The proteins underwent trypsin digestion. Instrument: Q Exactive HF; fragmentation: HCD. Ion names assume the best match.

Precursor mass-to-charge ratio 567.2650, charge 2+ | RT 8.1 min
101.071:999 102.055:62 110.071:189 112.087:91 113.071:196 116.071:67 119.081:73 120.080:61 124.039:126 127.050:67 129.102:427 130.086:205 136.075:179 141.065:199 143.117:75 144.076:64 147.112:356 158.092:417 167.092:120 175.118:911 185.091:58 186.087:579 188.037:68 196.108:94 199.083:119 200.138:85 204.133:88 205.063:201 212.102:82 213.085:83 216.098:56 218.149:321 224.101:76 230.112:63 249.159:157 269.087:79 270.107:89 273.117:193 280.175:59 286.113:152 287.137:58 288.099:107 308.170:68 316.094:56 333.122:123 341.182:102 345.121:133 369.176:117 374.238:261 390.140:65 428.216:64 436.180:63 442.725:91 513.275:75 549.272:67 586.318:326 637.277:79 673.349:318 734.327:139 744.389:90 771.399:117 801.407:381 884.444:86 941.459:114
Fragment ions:
y1 +K 147.112
y2 +A 218.149
y4 +GV 374.238
y6 +PD 586.318
y7 +S 673.349
y8 +A 744.389
y9 +G 801.407
b2 +[Carbamidomethyl]-AG 186.087
b3 +M[Oxidation] 333.122
b4 +G 390.140
y1-18 129.102
y1-17 130.086
y2-18 200.138
y10-64 884.444
y11-64 941.459
a1 101.071
a2 158.092
int. SP 185.091
int. GM[Oxidation] 205.063
int. PD 213.085
int. GAS 216.098
int. PDG 270.107
int. PDGV 369.176
Top hit: [Carbamidomethyl]-AGM[Oxidation]GASPDGVAK 70%; alternatively something unlisted 30%
Neutral mass: 1132.515 Da